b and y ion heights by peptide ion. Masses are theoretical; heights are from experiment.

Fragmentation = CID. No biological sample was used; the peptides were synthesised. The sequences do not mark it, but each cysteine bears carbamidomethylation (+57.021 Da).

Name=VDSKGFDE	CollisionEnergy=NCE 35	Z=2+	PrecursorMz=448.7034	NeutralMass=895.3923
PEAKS
	148.060: 14% y1
	215.103: 41% b2
	244.129: 1% b5++
	263.087: 14% y2
	298.140: 1% y5++
	302.135: 3% b3
	341.656: 1% y6++
	375.177: 8% b7++
	410.156: 2% y3
	467.177: 4% y4
	487.251: 1% b5
	595.272: 5% y5
	634.320: 14% b6
	682.304: 100% y6
	749.346: 24% b7
	797.331: 33% y7
END

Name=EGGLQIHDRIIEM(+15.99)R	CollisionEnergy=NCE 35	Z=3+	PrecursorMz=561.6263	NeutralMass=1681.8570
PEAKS
	175.119: 3% y1
	187.071: 1% b2
	226.102: 2% y3++
	244.093: 2% b3
	282.644: 1% y4++
	322.154: 35% y2
	339.186: 7% y5++
	357.177: 4% b4
	368.193: 1% b7++
	417.237: 27% y6++
	451.197: 7% y3
	474.750: 18% y7++
	485.235: 2% b5
	503.757: 7% b9++
	543.280: 100% y8++
	564.281: 3% y4
	598.320: 1% b6
	599.822: 43% y9++
	616.841: 4% b11++
	663.851: 52% y10++
	677.365: 8% y5
	681.362: 12% b12++
	720.393: 8% y11++
	735.378: 2% b7
	748.904: 16% y12++
	754.880: 5% b13++
	777.414: 5% y13++
	833.466: 5% y6
	850.405: 3% b8
	948.493: 1% y7
	1085.552: 1% y8
END

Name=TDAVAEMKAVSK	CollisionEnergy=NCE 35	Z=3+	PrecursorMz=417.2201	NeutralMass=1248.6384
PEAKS
	147.113: 1% y1
	167.110: 1% y3++
	217.082: 13% b2
	234.145: 1% y2
	266.676: 1% y5++
	288.119: 3% b3
	332.197: 9% y6++
	333.213: 1% y3
	387.187: 2% b4
	396.718: 2% y7++
	404.250: 1% y4
	423.705: 1% b8++
	432.236: 20% y8++
	458.225: 1% b5
	459.223: 1% b9++
	481.771: 16% y9++
	508.758: 1% b10++
	517.289: 100% y10++
	532.345: 1% y5
	552.274: 1% b11++
	574.803: 17% y11++
	587.267: 1% b6
	663.386: 1% y6
	718.308: 1% b7
	792.428: 1% y7
	846.403: 1% b8
	863.466: 1% y8
	917.440: 1% b9
	962.534: 1% y9
	1016.508: 1% b10
END

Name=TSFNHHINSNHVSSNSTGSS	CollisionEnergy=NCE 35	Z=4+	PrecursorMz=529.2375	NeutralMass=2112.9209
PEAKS
	189.087: 1% b2
	193.082: 4% y2
	242.110: 1% b6+++
	250.103: 3% y3
	279.805: 1% b7+++
	294.132: 1% b5++
	336.155: 1% b3
	346.830: 1% b9+++
	351.151: 4% y4
	362.662: 1% b6++
	419.204: 3% b7++
	430.531: 26% b11+++
	450.198: 1% b4
	463.553: 100% b12+++
	476.225: 1% b8++
	492.564: 15% b13+++
	509.898: 33% y15+++
	519.741: 5% b9++
	552.226: 1% y6
	555.584: 1% y16+++
	559.589: 13% b15+++
	576.763: 4% b10++
	582.250: 6% y12++
	588.600: 56% b16+++
	593.598: 1% y17+++
	622.282: 18% b17+++
	639.258: 1% y7
	639.271: 1% y13++
	645.292: 60% b11++
	694.826: 3% b12++
	695.813: 1% y14++
	724.316: 2% b6
	726.290: 4% y8
	738.342: 1% b13++
	764.343: 1% y15++
	781.858: 1% b14++
	825.358: 1% y9
	832.872: 1% y16++
	837.400: 1% b7
	838.880: 7% b15++
	882.396: 7% b16++
	889.894: 1% y17++
	932.920: 1% b17++
	951.443: 1% b8
	961.430: 4% b18++
	962.417: 2% y10
	963.428: 1% y18++
	1152.518: 1% b10
	1390.619: 1% y14
END